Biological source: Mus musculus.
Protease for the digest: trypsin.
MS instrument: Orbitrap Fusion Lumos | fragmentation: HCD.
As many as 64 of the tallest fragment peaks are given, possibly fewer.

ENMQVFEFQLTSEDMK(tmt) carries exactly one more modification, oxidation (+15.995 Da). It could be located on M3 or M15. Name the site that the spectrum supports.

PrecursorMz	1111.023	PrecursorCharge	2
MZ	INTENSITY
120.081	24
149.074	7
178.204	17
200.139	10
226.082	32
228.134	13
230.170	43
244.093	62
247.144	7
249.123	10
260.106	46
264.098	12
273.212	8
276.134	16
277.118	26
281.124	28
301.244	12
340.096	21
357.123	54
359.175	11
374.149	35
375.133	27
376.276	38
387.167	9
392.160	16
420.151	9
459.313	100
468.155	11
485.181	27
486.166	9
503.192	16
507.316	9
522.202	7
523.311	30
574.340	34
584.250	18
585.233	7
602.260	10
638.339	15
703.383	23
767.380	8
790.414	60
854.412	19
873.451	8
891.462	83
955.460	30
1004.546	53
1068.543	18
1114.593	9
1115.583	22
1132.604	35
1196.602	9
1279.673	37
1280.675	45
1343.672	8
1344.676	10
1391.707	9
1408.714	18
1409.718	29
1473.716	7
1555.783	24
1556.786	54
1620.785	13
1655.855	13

The signal assigned to b3 at 375.133, y2 at 523.311 and y6 at 955.460 is compatible with M15 and not with M3. The modified site is M15, giving ENMQVFEFQLTSEDM(ox)K(tmt).

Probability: 99%
Ions assigned: 376.276: y1 | 523.311: y2 | 638.339: y3 | 767.380: y4 | 854.412: y5 | 955.460: y6 | 1068.543: y7 | 1196.602: y8 | 1343.672: y9 | 244.093: b2 | 375.133: b3 | 503.192: b4 | 602.260: b5 | 459.313: y2-CH4SO | 574.340: y3-CH4SO | 703.383: y4-CH4SO | 790.414: y5-CH4SO | 891.462: y6-CH4SO | 1004.546: y7-CH4SO | 1132.604: y8-CH4SO | 1279.673: y9-CH4SO | 1408.714: y10-CH4SO | 1555.783: y11-CH4SO | 226.082: b2-H2O | 357.123: b3-H2O | 485.181: b4-H2O | 486.166: b4-NH3 | 584.250: b5-H2O | 585.233: b5-NH3 | 359.175: int. MQV | 374.149: int. NMQ | 120.081: imm. F | 230.170: whole tag | 1280.675: y9-CH4SO 13C | 1344.676: y9 13C | 1409.718: y10-CH4SO 13C